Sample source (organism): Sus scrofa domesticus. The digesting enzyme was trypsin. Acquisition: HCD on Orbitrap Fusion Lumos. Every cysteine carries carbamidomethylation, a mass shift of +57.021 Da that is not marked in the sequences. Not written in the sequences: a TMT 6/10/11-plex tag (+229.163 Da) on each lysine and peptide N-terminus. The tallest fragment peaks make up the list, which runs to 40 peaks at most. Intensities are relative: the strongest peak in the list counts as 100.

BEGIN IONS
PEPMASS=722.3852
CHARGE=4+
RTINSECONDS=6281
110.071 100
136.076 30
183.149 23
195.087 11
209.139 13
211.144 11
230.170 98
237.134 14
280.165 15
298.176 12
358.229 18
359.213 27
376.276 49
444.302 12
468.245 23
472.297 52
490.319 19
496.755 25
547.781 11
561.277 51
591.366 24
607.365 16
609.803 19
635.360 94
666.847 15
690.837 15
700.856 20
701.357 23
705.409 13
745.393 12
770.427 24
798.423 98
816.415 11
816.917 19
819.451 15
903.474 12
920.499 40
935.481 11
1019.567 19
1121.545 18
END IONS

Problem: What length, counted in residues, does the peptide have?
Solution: It contains 21 residues.

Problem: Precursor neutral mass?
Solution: Neutral mass = 4 × (m/z − 1.00728) = 2885.512 Da.

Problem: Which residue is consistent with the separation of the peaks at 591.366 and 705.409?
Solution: The residue matching the gap of 114.043 is asparagine (N), residue mass 114.043.

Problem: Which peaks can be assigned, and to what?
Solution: 376.28 (y1+), 490.32 (y2+), 591.37 (y3+), 705.41 (y4+), 819.45 (y5+), 920.50 (y6+), 1019.57 (y7+), 359.21 (b1+), 472.30 (b2+), 635.36 (b3+), 798.42 (b4+), 935.48 (b5+), 468.25 (b5++), 496.76 (b6++), 1121.55 (b7+), 561.28 (b7++), 609.80 (b8++), 816.42 (b12++), 903.47 (y6-NH3+), 700.86 (b10-H2O++), 444.30 (a2+), 607.37 (a3+), 770.43 (a4+), 183.15 (internal PI-CO), 195.09 (internal HG), 209.14 (internal VH-CO), 211.14 (internal PI), 237.13 (internal VH), 280.17 (internal PIS-H2O), 298.18 (internal PIS), 110.07 (imm(H)), 136.08 (imm(Y)), 230.17 (cleaved tag), 701.36 (b10-H2O++ isotope), 816.92 (b12++ isotope)

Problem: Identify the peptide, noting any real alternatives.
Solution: EIYYHGEPISVNVHVTNNTNK
ID confidence: confident

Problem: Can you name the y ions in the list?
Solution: y1, y2, y3, y4, y5, y6 and y7.

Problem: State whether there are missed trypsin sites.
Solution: None.

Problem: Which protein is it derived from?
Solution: Beta-arrestin-1 (ARRB1, A0A286ZND1), residues 395 to 415 (shared; other genes: 13).